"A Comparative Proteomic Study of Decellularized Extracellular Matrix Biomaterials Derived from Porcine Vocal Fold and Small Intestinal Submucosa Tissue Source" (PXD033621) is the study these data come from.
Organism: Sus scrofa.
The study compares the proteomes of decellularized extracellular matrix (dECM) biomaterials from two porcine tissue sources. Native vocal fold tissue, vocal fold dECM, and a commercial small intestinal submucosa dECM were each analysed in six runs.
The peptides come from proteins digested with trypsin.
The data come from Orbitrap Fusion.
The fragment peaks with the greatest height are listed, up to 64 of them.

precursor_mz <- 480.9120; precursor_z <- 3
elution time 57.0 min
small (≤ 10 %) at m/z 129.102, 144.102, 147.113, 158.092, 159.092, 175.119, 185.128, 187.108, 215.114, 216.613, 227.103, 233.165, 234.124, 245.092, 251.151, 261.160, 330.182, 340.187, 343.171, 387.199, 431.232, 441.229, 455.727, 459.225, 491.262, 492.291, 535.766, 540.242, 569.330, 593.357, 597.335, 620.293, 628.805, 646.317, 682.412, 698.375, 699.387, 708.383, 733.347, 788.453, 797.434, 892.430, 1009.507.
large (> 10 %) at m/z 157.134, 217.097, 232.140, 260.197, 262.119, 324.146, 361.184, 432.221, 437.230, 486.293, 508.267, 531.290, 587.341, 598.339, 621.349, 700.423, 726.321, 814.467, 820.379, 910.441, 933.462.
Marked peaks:
- 175.119: y1
- 232.140: y2
- 361.184: y3
- 432.221: y4
- 216.613: y4^2+
- 531.290: y5
- 646.317: y6
- 733.347: y7
- 820.379: y8
- 933.462: y9
- 535.766: y10^2+
- 628.805: y11^2+
- 185.128: b2
- 508.267: b4
- 621.349: b5
- 708.383: b6
- 910.441: b8
- 455.727: b8^2+
- 1009.507: b9
- 158.092: y1-NH3
- 215.114: y2-NH3
- 343.171: y3-H2O
- 620.293: y11-NH3^2+
- 892.430: b8-H2O
- 157.134: a2
- 593.357: a5
- 251.151: int HL
- 324.146: int WH
- 437.230: int LWH
- 159.092: imm W
Putative peptide: ALWHLSSDVAEGR (confidence 99%)
Mods: none
Elemental formula: C63H97N19O20
Calculated monoisotopic mass: 1439.7157 Da
Precursor error: -1.1 ppm
Matched intensity: 56%
Backbone bonds with an ion: 11 of 12
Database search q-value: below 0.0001
Observed mass: 1439.714 Da
Order not fixed by the main ion series: A1-L2
Another precursor seems to contribute: FNITPEIK, 2+, precursor 481.27. Ions: y1 147.113, y2 260.197, b2 262.119, y4 486.293, y5 587.341, y6 700.423, y7 814.467